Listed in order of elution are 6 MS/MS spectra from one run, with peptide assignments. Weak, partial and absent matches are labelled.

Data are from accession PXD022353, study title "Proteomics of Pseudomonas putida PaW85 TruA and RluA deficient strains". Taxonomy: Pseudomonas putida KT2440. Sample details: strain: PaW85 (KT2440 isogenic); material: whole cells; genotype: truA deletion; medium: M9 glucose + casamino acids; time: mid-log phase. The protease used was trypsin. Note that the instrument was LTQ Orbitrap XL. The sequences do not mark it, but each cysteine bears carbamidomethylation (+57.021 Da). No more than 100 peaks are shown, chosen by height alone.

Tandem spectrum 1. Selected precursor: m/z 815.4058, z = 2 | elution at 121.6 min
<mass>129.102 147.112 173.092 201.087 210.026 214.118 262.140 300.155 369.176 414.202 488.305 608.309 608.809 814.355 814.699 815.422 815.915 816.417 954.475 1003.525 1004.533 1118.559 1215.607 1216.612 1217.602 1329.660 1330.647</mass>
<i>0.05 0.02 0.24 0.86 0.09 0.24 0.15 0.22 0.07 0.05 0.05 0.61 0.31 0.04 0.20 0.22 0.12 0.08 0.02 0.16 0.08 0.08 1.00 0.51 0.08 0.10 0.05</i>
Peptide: AEVNPDGTEVELIDK selected as M+1 99%
Calculated mass: 1627.7941 Da; Intensity explained: 83%; Protein match: Lipopolysaccharide export system protein LptC (lptC, Q88P97); Order taken from the database: A1-E2, G7-E11
Fragment annotation: 1215.607 = y11; 201.087 = b2; 608.309 = y11++; 1216.612 = y11 M+1; 608.809 = y11++ M+1; 214.118 = internal-VN; 173.092 = a2; 300.155 = b3; 1003.525 = y9; 262.140 = y2; 1329.660 = y12; 1118.559 = y10; 1004.533 = y9 M+1; 414.202 = b4; 488.305 = y4; 129.102 = y1-H2O; 147.112 = y1

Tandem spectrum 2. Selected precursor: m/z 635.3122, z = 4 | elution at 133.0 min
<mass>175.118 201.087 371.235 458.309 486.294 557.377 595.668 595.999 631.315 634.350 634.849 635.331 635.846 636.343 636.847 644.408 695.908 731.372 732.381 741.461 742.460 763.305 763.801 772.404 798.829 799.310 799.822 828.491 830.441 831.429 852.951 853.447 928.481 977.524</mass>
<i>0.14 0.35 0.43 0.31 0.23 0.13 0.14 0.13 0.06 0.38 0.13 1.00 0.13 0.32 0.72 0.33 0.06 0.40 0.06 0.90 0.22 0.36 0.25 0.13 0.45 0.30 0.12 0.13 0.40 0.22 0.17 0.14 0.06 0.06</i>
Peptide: MNVDLHCHSTASDGALSPSVLVAR selected as M+1 90%
Calculated mass: 2536.2162 Da; Intensity explained: 39%; Protein match: TrpH family protein (PP_4500, Q88EG4); Order taken from the database: M1-G14, L21-A23
Fragment annotation: 741.461 = y7; 798.829 = b15++; 371.235 = y7++; 763.305 = b14++; 644.408 = y6; 458.309 = y4; 763.801 = b14++ M+1; 742.460 = y7 M+1; 175.118 = y1; 557.377 = y5; 828.491 = y8

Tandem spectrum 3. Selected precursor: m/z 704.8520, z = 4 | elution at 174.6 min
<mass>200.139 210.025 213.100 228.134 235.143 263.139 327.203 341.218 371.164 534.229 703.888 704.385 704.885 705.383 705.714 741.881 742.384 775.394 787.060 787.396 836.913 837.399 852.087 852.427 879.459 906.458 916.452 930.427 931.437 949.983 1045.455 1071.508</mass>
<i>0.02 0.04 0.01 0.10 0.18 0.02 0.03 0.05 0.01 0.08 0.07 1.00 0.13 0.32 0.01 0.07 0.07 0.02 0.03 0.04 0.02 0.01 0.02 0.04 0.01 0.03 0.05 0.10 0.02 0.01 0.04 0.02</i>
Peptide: VYEDGQWKIVDPVLKDPDAIYSAGH selected as M+1 85%
Calculated mass: 2814.3865 Da; Intensity explained: 22%; Protein match: Phosphoribosyl-AMP cyclohydrolase (hisI, Q88D15); Order taken from the database: V1-Y2, E3-D11, P12-K15, P17-I20, S22-A23, G24-H25
Fragment annotation: 235.143 = a2; 930.427 = y9; 534.229 = y5; 741.881 = y14++; 742.384 = y14++ M+1; 1045.455 = y10; 263.139 = b2; 931.437 = y9 M+1; 371.164 = y4; 213.100 = y2

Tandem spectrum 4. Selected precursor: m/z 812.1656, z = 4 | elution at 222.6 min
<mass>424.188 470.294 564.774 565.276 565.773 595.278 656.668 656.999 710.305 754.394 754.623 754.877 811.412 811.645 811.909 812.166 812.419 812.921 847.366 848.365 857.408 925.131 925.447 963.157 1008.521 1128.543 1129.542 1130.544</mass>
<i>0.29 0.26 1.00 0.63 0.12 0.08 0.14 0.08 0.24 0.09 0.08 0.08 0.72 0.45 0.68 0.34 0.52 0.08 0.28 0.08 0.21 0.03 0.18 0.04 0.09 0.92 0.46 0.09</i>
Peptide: DLKLFSILDDDQRDDLLVPAIHDEAGYR selected as M+3 90%
Calculated mass: 3241.6255 Da; Intensity explained: 67%; Protein match: Type IV piliation protein (ycgB, Q88QU1); Order taken from the database: D1-L4, F5-D11, Q12-L17, P19-I21, E24-R28
Fragment annotation: 564.774 = y10++; 1128.543 = y10; 811.412 = prec++++; 565.276 = y10++ M+1; 1129.542 = y10 M+1; 424.188 = y7++; 847.366 = y7; 470.294 = b4; 710.305 = y6; 656.668 = y17+++; 565.773 = y10++ M+2; 1008.521 = b17++; 1130.544 = y10 M+2; 656.999 = y17+++ M+1; 848.365 = y7 M+1; 595.278 = y5; 925.131 = y24+++

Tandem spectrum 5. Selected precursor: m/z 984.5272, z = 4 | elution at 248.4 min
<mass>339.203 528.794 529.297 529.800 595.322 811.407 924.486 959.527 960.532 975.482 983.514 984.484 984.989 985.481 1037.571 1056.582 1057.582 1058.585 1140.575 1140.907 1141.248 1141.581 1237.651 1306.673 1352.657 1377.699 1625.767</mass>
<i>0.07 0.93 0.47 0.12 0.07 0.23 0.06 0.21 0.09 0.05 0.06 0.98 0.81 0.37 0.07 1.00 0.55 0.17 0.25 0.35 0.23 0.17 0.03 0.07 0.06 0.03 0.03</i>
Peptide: ALPIQQQPTYPDAAHLLKVEQTLASYPPLVFAGEAR selected as M+2 50%
Fragment annotation: 1056.582 = y10; 528.794 = y10++; 1057.582 = y10 M+1; 529.297 = y10++ M+1; 959.527 = y9; 1058.585 = y10 M+2; 529.800 = y10++ M+2; 960.532 = y9 M+1; 1306.673 = y12; 339.203 = internal-PIQ; 1237.651 = b11; 1377.699 = y13

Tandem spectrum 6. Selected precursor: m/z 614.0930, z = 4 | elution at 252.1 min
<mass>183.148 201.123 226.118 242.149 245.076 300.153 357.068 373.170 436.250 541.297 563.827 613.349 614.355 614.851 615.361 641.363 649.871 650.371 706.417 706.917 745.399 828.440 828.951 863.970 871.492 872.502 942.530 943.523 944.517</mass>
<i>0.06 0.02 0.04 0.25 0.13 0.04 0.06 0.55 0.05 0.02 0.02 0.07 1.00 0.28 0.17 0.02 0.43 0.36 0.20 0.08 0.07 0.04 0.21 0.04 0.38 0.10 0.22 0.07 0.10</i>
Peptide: LQLADLAADELATALAPLKDRDK selected as M+2 90%
Calculated mass: 2450.3381 Da; Intensity explained: 47%; Protein match: MORN domain protein (PP_0551, Q88QE3); Order taken from the database: L1-Q2, L3-D5, L6-A7, D9-E10, A12-T13, A14-L15, P17-K23
Fragment annotation: 649.871 = y12++; 871.492 = y7; 650.371 = y12++ M+1; 242.149 = b2; 942.530 = y8; 706.417 = y13++; 245.076 = internal-DE; 872.502 = y7 M+1; 706.917 = y13++ M+1; 436.250 = y7++; 828.440 = y15++; 300.153 = internal-LAD; 863.970 = y16++; 541.297 = b5; 563.827 = y10++; 641.363 = y12-NH3++